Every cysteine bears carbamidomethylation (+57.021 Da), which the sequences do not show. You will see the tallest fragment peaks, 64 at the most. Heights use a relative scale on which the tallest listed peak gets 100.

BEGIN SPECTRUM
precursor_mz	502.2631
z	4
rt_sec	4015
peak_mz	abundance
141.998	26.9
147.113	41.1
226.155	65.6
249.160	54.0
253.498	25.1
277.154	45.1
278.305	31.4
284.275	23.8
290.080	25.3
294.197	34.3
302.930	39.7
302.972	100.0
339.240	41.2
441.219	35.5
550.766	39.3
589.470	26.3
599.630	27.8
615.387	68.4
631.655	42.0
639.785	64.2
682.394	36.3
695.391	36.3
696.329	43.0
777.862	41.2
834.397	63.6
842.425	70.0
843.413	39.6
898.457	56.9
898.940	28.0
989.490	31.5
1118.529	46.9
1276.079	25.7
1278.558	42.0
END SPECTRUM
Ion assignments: 147.113 y1+ +K, 441.219 y3+ +YM, 682.394 y5+ +LK, 842.425 y6+ +C, 989.490 y7+ +F, 1118.529 y8+ +E, 1278.558 y9+ +C, 639.785 y9++, 696.329 y10++ +L, 777.862 y11++ +Y, 834.397 y12++ +L, 898.457 y13++ +K, 631.655 y14+++ +P, 339.240 b3+ +LPK, 615.387 b5+ +LY, 550.766 y8-H2O++, 226.155 internal PK, 249.160 internal LY-CO, 277.154 internal LY, 290.080 internal CE
Putative peptide: LPKLYLCEFCLKYMK
Reliability: 99%
Modifications: only the fixed ones | Chemical formula: C94H148N20O22S3 | Bonds covered: 12 of 14 | Precursor neutral mass: 2005.023 Da

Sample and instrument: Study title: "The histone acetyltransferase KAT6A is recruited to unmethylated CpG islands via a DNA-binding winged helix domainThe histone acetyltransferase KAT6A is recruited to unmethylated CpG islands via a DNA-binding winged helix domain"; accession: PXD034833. Taxonomy: Homo sapiens. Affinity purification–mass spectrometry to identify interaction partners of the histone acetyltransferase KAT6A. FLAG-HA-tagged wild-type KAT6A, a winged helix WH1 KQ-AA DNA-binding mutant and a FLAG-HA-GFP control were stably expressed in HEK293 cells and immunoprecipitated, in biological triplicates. Recorded for this sample: strain: HEK293; material: cells; extract: FLAG immunoprecipitation. Digestion protease: trypsin. Recorded with HCD fragmentation (instrument: Q Exactive HF).